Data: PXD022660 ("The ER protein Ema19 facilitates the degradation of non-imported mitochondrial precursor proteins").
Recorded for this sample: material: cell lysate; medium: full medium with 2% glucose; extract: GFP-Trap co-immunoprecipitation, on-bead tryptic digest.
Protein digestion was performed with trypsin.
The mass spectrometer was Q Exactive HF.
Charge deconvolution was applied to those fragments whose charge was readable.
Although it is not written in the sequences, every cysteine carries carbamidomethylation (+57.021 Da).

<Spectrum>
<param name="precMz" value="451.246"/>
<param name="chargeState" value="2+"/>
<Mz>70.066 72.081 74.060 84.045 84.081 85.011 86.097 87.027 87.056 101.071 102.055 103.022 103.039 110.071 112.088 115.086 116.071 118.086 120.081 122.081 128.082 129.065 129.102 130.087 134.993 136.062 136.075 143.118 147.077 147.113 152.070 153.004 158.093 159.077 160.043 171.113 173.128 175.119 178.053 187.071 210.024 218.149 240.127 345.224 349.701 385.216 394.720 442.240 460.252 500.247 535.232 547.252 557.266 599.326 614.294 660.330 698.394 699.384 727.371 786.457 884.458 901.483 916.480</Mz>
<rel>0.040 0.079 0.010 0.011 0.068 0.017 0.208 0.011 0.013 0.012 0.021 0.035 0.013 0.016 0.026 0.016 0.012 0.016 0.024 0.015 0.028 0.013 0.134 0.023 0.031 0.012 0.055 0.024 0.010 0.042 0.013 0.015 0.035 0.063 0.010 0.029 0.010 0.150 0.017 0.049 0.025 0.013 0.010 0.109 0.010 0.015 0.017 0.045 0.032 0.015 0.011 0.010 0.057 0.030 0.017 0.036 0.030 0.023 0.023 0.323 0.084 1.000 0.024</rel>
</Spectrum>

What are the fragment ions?
y1+ (175.119) | y3+ (345.224) | y4+ (460.252) | y7+ (786.457) | b2+ (187.071) | b4+ (442.240) | b5+ (557.266) | b6+ (614.294) | b7+ (727.371) | y1-NH3+ (158.093) | y5-NH3+ (599.326) | y6-NH3+ (698.394) | y6-NH3++ (349.701) | y7-NH3++ (385.216) | a2+ (159.077) | prec+ (901.483) | immonium V (72.081) | immonium L/I (86.097) | immonium R-NH3 (112.088)

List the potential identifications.
1. DAVRDGLR (99%)

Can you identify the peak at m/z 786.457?
At m/z 786.457: y7+, corresponding to the last 7 residues (AVRDGLR), charge 1+.

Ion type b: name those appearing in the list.
b2, b4, b5, b6 and b7.